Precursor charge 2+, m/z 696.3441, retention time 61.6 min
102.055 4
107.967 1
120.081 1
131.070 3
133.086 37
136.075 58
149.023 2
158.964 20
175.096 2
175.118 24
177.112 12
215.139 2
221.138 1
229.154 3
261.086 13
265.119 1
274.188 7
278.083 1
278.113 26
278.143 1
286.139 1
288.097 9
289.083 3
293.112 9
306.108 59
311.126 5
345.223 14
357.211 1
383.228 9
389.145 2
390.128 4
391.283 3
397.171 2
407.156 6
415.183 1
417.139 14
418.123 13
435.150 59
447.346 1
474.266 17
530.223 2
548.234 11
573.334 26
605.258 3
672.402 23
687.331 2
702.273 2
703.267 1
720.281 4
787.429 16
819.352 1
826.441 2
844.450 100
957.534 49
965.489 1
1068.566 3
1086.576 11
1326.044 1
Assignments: 175.118 [y1], 274.188 [y2], 345.223 [y3], 474.266 [y4], 573.334 [y5], 672.402 [y6], 787.429 [y7], 844.450 [y8], 957.534 [y9], 1086.576 [y10], 306.108 [b2], 435.150 [b3], 548.234 [b4], 605.258 [b5], 720.281 [b6], 819.352 [b7], 826.441 [y8-H2O], 1068.566 [y10-H2O], 288.097 [b2-H2O], 289.083 [b2-NH3], 417.139 [b3-H2O], 418.123 [b3-NH3], 530.223 [b4-H2O], 702.273 [b6-H2O], 278.113 [a2], 407.156 [a3], 687.331 [precursor-H2O^2], 265.119 [int(YE-CO)], 286.139 [int(LGD)], 293.112 [int(YE)], 415.183 [int(ELGD)], 102.055 [imm. E], 136.075 [imm. Y]
Proposed sequence: [Formyl]-NYELGDVVEAVR [uncertain]
Observed mass: 1390.674 Da

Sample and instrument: In terms of species, the sample is from Homo sapiens. Sample conditions: strain: HEK293T; material: cells; extract: GST-linear TUBE pulldown, in-gel tryptic digest. The protease here was trypsin. Acquisition: HCD on Q Exactive.